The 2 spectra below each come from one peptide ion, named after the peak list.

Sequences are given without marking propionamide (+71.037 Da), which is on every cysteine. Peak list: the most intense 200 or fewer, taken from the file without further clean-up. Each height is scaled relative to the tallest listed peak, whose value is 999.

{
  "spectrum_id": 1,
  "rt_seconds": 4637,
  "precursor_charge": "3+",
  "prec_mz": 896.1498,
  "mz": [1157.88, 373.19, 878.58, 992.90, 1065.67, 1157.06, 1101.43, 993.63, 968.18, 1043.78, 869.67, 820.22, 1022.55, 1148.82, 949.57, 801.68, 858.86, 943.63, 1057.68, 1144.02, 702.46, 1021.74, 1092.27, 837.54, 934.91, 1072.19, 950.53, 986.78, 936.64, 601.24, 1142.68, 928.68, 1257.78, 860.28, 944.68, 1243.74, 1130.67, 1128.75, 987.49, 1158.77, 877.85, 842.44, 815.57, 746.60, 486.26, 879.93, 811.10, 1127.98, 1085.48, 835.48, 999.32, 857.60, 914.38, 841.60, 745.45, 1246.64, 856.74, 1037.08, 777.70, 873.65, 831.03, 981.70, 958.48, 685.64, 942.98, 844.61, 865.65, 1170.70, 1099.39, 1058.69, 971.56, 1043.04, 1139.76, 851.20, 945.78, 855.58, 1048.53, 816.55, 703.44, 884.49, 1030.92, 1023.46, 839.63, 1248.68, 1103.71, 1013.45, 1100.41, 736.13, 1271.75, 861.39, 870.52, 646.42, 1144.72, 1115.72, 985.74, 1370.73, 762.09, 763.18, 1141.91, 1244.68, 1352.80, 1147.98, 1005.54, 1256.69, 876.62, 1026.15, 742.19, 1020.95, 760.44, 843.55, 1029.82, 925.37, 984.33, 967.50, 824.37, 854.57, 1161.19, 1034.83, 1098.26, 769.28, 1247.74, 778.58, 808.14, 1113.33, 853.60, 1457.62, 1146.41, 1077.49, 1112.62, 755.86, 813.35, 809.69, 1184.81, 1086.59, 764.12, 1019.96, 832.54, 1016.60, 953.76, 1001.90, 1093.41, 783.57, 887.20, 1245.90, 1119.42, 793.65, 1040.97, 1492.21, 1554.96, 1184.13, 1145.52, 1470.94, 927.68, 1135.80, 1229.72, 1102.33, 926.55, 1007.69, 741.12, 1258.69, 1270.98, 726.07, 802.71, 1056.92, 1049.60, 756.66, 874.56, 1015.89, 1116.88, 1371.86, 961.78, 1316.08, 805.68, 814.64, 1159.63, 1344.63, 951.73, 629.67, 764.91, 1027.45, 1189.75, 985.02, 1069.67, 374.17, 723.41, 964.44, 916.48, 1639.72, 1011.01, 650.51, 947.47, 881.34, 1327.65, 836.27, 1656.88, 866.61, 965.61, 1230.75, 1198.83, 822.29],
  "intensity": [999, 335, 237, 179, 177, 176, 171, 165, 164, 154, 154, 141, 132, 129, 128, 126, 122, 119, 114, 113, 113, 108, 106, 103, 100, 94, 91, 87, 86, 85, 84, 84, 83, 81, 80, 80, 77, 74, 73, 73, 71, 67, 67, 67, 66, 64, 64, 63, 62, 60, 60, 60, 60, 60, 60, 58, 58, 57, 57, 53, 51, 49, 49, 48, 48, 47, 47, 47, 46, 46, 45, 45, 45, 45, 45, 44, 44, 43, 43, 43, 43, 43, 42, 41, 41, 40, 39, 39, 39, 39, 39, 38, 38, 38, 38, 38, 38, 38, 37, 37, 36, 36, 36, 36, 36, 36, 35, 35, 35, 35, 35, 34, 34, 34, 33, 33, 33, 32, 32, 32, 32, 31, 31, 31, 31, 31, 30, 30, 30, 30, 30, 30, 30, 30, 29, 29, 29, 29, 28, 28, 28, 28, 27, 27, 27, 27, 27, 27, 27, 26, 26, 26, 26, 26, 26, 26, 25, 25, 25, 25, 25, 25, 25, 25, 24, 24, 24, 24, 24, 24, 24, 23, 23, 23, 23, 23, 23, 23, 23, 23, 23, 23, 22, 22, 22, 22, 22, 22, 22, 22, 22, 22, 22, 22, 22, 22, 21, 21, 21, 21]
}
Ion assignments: {"373.19": "y3", "601.24": "y5", "702.46": "y6", "801.68": "y7", "1144.02": "y22^2+", "760.44": "b8", "1257.78": "b13", "1370.73": "b14", "943.63": "b19^2+", "1043.78": "b21^2+", "1101.43": "b22^2+", "1157.88": "b23^2+", "1092.27": "b22-18^2+", "1148.82": "b23-18^2+", "374.17": "y3 isotope", "703.44": "y6 isotope", "802.71": "y7 isotope", "1258.69": "b13 isotope", "1371.86": "b14 isotope"}
Peptide call: SALQN[Deamidated]ASSIASLLLTTEALVTDIPEK, probability 85%; else SALQ[Deamidated]NASSIASLLLTTEALVTDIPEK, probability 10%
The peaks do not settle the modification site.

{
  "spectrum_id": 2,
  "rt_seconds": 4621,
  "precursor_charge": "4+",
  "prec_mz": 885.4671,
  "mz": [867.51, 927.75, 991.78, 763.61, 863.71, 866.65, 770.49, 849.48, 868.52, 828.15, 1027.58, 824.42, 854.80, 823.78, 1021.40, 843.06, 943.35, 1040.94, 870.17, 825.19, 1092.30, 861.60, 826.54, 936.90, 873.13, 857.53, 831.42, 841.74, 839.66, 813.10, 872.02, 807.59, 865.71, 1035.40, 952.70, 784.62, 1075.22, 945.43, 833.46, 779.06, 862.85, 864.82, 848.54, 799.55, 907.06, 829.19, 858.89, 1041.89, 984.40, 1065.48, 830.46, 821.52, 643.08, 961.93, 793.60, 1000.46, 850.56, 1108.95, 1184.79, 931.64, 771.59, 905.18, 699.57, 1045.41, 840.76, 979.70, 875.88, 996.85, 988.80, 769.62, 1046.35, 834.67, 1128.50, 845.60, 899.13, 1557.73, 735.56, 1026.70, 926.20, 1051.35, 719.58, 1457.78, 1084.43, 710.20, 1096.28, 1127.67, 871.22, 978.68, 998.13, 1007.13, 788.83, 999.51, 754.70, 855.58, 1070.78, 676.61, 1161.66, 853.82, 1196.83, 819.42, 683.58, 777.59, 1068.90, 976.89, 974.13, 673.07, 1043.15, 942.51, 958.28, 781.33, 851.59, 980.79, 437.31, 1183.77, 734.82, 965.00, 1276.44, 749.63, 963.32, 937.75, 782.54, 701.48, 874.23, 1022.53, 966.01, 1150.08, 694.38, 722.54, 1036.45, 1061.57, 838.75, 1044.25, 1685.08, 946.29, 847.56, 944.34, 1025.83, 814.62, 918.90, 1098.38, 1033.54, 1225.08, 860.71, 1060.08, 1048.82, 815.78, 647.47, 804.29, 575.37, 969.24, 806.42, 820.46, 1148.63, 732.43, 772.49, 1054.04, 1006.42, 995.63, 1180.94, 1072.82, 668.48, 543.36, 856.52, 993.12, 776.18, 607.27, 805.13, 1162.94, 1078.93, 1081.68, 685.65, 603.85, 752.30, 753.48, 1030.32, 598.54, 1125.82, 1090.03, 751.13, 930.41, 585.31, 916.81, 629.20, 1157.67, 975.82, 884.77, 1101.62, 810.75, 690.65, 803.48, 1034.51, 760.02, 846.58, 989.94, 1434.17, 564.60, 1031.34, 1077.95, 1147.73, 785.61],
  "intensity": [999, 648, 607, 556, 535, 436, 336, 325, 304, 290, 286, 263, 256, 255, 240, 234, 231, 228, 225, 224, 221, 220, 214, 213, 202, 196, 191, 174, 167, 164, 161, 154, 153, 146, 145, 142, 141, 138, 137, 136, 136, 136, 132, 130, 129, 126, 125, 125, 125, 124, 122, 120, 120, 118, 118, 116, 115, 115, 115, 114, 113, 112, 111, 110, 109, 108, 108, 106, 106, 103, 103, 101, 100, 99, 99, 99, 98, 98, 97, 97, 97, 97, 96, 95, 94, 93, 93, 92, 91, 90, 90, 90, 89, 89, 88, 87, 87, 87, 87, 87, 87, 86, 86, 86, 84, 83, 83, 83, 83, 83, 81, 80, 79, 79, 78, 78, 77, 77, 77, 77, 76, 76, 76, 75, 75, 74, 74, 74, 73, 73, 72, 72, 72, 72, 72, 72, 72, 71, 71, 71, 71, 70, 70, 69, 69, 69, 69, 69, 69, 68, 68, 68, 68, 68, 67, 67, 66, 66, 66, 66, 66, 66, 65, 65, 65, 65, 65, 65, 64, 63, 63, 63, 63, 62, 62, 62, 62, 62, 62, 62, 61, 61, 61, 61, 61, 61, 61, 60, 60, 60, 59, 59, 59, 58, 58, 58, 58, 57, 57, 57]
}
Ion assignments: {"543.36": "y5", "784.62": "y7", "763.61": "y15^2+", "863.71": "y17^2+", "899.13": "y18^2+", "927.75": "y19^2+", "991.78": "y21^2+", "673.07": "b11^2+", "1457.78": "b12", "779.06": "b13^2+", "807.59": "b14^2+", "843.06": "b15^2+", "907.06": "b17^2+", "942.51": "b18^2+", "1007.13": "b19^2+", "1127.67": "b22^2+", "945.43": "b8-18", "785.61": "y7 isotope", "946.29": "b8-18 isotope"}
Peptide call: DVMIFIDELHMLVGAGAAEGAIDASNILKPALSR at M+1, probability 98%

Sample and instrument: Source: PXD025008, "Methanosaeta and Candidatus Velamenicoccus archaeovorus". Sample conditions: run type: fraction series; organism: Methanosaeta and Candidatus Velamenicoccus archaeovorus (enrichment culture); material: cells; medium: methanogenic medium with limonene as carbon source; extract: 10 000 S pellet (10kS cells); fraction: gel slice 04. Digestion: trypsin. Measured on LTQ Orbitrap Velos (CID). Expect fragment mass errors of up to 0.5 m/z.